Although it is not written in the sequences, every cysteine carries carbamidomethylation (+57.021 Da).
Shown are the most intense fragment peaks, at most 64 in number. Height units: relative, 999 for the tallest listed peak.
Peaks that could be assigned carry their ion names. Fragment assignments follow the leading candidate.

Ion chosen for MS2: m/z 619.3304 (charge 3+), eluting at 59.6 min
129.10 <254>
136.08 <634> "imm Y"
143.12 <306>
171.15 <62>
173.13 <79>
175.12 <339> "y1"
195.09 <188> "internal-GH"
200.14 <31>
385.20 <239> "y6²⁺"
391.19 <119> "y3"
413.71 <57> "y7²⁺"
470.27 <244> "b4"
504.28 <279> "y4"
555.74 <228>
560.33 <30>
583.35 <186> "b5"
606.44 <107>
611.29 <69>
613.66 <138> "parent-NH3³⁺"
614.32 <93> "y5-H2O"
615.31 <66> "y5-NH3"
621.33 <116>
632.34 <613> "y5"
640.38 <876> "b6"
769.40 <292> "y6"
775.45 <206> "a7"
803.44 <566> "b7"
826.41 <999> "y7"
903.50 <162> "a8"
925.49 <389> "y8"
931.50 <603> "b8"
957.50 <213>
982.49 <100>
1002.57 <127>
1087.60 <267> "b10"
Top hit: RIEAIGYQVGHQLSER
Confidence: 99%
PTMs: none
Chemical formula: C80H130N26O25
Theoretical neutral mass: 1854.9700 Da
Mass error: -0.4 ppm
Explained intensity: 81%
Bonds covered: 11 of 15
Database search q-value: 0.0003
Order not fixed by the main ion series: R1-A4, S14-E15

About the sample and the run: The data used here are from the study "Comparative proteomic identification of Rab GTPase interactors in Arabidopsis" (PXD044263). The sample under study is from Arabidopsis thaliana. Conditions of this sample: strain: Col-0; material: roots; treatment: naphthyl acetic acid; dose: 5 µM; time: 3 days after treatment (17 days growth); medium: 0.3x Murashige and Skoog, 1% sucrose, liquid; extract: anti-GFP co-immunoprecipitation of crosslinked microsomes. The proteins were cleaved with trypsin. The peptides were measured on Q Exactive.